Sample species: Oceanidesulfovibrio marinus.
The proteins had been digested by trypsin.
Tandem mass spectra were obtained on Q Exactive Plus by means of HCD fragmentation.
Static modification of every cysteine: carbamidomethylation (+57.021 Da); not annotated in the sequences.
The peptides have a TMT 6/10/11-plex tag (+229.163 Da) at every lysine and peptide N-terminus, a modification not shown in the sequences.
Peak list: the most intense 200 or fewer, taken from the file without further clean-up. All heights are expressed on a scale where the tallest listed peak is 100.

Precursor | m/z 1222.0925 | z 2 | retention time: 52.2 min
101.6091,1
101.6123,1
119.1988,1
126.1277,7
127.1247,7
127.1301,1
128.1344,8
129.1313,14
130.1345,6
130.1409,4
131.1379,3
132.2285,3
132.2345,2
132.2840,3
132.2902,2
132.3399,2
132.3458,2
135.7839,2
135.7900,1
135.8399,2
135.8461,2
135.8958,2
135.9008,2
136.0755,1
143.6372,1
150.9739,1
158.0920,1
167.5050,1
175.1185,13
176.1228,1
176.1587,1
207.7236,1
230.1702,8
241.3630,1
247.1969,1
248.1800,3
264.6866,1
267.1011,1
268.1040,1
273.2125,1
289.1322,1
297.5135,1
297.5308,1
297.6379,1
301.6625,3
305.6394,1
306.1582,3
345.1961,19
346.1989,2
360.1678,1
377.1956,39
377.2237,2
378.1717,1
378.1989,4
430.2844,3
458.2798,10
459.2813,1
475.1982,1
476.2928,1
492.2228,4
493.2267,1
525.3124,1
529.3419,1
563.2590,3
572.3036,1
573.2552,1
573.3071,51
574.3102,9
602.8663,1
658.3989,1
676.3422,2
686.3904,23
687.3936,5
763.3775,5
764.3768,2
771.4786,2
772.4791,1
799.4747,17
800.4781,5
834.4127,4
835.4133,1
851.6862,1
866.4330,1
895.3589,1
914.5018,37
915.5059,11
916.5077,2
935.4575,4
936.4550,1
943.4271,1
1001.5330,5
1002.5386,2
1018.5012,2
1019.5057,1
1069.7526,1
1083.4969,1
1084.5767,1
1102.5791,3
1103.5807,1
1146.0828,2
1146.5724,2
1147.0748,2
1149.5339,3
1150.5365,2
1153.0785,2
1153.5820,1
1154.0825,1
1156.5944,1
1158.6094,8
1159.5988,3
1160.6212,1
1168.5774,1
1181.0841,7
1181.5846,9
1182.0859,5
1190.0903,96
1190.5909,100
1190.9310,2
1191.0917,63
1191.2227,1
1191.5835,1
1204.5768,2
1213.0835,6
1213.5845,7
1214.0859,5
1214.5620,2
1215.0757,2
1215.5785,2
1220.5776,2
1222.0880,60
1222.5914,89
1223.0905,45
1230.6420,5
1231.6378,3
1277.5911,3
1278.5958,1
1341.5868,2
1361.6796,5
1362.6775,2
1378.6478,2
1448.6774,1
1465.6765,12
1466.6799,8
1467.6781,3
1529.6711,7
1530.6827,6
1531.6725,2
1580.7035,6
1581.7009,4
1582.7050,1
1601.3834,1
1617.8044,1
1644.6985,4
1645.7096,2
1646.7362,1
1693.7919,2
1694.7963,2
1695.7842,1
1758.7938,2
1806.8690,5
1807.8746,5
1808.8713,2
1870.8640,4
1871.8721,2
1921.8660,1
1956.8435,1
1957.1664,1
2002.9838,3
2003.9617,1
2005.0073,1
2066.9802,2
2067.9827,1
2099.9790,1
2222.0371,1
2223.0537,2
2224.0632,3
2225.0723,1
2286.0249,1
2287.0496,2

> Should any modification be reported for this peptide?
Yes, as follows: oxidation on M12.

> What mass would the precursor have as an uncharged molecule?
With 1.00728 as the proton mass, (m/z − 1.00728) × 2 = 2442.170 Da.

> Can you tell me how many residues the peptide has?
Residues: 21.

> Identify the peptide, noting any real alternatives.
DLDLIDSTGAMM[Oxidation]TASLADAMR, fairly confident; alternatively DLDLIDSTGAM[Oxidation]MTASLADAMR, doubtful

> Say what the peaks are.
175.1185 = y1 | 306.1582 = y2 | 377.1956 = y3 | 492.2228 = y4 | 563.2590 = y5 | 676.3422 = y6 | 763.3775 = y7 | 834.4127 = y8 | 935.4575 = y9 | 1341.5868 = y13 | 1529.6711 = y15 | 1644.6985 = y16 | 1870.8640 = y18 | 345.1961 = b1 | 458.2798 = b2 | 573.3071 = b3 | 686.3904 = b4 | 799.4747 = b5 | 914.5018 = b6 | 1001.5330 = b7 | 1102.5791 = b8 | 1159.5988 = b9 | 1230.6420 = b10 | 1361.6796 = b11 | 2066.9802 = b18 | 158.0920 = y1-NH3 | 289.1322 = y2-NH3 | 360.1678 = y3-NH3 | 475.1982 = y4-NH3 | 1018.5012 = y10-CH4SO | 1149.5339 = y11-CH4SO | 1220.5776 = y12-CH4SO | 1277.5911 = y13-CH4SO | 1378.6478 = y14-CH4SO | 1465.6765 = y15-CH4SO | 1580.7035 = y16-CH4SO | 1693.7919 = y17-CH4SO | 1806.8690 = y18-CH4SO | 1084.5767 = b8-H2O | 2002.9838 = b18-CH4SO | 430.2844 = a2 | 658.3989 = a4 | 771.4786 = a5 | 1190.0903 = prec-CH4SO^2 | 1213.0835 = prec-H2O^2 | 1222.0880 = prec^2 | 230.1702 = tag ion | 126.1277 = reporter | 127.1247 = reporter | 127.1301 = reporter | 128.1344 = reporter | 129.1313 = reporter | 130.1345 = reporter | 130.1409 = reporter | 131.1379 = reporter | 176.1228 = y1+i | 346.1989 = b1+i | 378.1989 = y3+i | 459.2813 = b2+i | 493.2267 = y4+i | 574.3102 = b3+i | 687.3936 = b4+i | 764.3768 = y7+i | 772.4791 = a5+i | 800.4781 = b5+i | 835.4133 = y8+i | 915.5059 = b6+i | 916.5077 = b6+2i | 936.4550 = y9+i | 1002.5386 = b7+i | 1019.5057 = y10-CH4SO+i | 1103.5807 = b8+i | 1150.5365 = y11-CH4SO+i | 1190.5909 = prec-CH4SO^2+i | 1191.0917 = prec-CH4SO^2+2i | 1191.5835 = prec-CH4SO^2+3i | 1213.5845 = prec-H2O^2+i | 1214.0859 = prec-H2O^2+2i | 1222.5914 = prec^2+i | 1223.0905 = prec^2+2i | 1231.6378 = b10+i | 1278.5958 = y13-CH4SO+i | 1362.6775 = b11+i | 1466.6799 = y15-CH4SO+i | 1467.6781 = y15-CH4SO+2i | 1530.6827 = y15+i | 1581.7009 = y16-CH4SO+i | 1582.7050 = y16-CH4SO+2i | 1645.7096 = y16+i | 1694.7963 = y17-CH4SO+i | 1807.8746 = y18-CH4SO+i | 1808.8713 = y18-CH4SO+2i | 1871.8721 = y18+i | 2067.9827 = b18+i

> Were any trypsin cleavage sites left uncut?
No site was missed.

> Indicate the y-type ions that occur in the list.
y1, y2, y3, y4, y5, y6, y7, y8, y9, y13, y15, y16 and y18.